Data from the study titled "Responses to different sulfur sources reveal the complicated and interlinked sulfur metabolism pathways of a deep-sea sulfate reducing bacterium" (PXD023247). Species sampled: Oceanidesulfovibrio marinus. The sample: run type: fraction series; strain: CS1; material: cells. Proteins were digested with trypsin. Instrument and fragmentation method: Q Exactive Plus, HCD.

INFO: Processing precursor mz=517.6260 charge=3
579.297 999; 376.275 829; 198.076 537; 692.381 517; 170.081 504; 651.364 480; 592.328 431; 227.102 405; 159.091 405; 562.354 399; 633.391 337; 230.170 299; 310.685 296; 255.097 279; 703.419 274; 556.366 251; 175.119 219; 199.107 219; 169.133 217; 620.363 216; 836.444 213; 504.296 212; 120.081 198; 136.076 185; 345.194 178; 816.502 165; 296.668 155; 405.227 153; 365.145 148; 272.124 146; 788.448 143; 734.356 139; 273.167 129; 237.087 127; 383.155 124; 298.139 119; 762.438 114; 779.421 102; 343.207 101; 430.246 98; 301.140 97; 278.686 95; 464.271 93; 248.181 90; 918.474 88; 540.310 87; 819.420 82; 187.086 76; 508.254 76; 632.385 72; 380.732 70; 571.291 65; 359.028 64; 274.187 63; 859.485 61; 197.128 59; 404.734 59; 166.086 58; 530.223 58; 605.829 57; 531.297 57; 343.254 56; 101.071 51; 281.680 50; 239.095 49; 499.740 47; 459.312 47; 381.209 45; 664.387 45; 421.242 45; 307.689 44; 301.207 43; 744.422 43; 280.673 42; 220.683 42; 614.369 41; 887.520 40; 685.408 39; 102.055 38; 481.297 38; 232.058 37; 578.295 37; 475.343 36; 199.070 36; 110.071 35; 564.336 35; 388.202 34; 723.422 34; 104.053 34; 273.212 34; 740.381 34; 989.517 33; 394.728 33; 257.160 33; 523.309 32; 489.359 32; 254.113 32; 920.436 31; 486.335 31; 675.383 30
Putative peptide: [+229.1629]-AYDIPEAWK[+229.1629]
Assignment confidence: 0.99
Next best: none in contention
Modifications: a TMT 6/10/11-plex tag on the N-terminus and a TMT 6/10/11-plex tag on K9; Elemental formula: C68[13C]8H113N13[15N]2O19; Calculated monoisotopic mass: 1549.8546 Da; Precursor mass error: +1.0 ppm
Identified fragments: {"376.275": "y1", "562.354": "y2", "281.680": "y2(2+)", "633.391": "y3", "762.438": "y4", "859.485": "y5", "430.246": "y5(2+)", "301.207": "b1", "464.271": "b2", "579.297": "b3", "692.381": "b4", "918.474": "b6", "989.517": "b7", "273.167": "y2-17(2+)", "744.422": "y4-18", "421.242": "y5-18(2+)", "273.212": "a1", "664.387": "a4", "298.139": "int PEA", "102.055": "imm(E)", "136.076": "imm(Y)", "159.091": "imm(W)", "230.170": "cleaved tag"}